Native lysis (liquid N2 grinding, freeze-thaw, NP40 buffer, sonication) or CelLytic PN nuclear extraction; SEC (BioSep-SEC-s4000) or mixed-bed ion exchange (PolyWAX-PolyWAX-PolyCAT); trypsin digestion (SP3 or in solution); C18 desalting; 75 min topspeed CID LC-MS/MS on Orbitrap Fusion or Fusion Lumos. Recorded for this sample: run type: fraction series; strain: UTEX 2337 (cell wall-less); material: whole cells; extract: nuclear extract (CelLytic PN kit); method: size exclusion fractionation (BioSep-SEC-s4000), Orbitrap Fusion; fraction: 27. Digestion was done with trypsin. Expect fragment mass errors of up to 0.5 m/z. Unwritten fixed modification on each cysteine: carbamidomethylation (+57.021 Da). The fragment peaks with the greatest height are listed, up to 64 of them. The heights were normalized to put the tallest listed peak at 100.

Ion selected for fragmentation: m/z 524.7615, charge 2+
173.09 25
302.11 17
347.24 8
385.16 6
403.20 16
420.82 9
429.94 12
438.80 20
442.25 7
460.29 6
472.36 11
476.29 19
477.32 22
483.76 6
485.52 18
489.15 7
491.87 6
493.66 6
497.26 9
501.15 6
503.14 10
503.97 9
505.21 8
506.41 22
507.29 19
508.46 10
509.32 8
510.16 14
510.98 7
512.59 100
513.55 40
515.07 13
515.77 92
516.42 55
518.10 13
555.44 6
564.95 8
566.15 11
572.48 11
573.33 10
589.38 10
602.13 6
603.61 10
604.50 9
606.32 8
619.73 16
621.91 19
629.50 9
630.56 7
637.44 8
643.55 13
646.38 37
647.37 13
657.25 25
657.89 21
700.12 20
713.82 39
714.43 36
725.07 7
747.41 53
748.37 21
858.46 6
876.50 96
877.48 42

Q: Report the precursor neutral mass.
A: From (m/z − 1.00728) × 2 we get 1047.508 Da.

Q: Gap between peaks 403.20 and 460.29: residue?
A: Between the peaks lies a gap of 57.09, matching glycine (G), for which the residue mass is 57.02.

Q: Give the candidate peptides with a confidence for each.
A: TAETGLEAEK
Certainty: 0.99

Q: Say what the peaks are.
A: 173.09 b2, 302.11 b3, 347.24 y3, 385.16 b4-H2O, 403.20 b4, 438.80 y8++, 442.25 b5-H2O, 460.29 b5, 476.29 y4, 515.77 precursor-H2O++, 555.44 b6-H2O, 589.38 y5, 646.38 y6, 647.37 y6 M+1, 747.41 y7, 748.37 y7 M+1, 858.46 y8-H2O, 876.50 y8, 877.48 y8 M+1

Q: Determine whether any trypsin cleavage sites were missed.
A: None were missed.

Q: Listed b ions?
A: b2, b3, b4 and b5.

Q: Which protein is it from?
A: Nitrogen regulatory protein PII (GLB1, A0ABF7PHF3), residues 183 to 192; it is shared, with other genes numbering 1.

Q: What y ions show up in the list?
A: y3, y4, y5, y6, y7 and y8.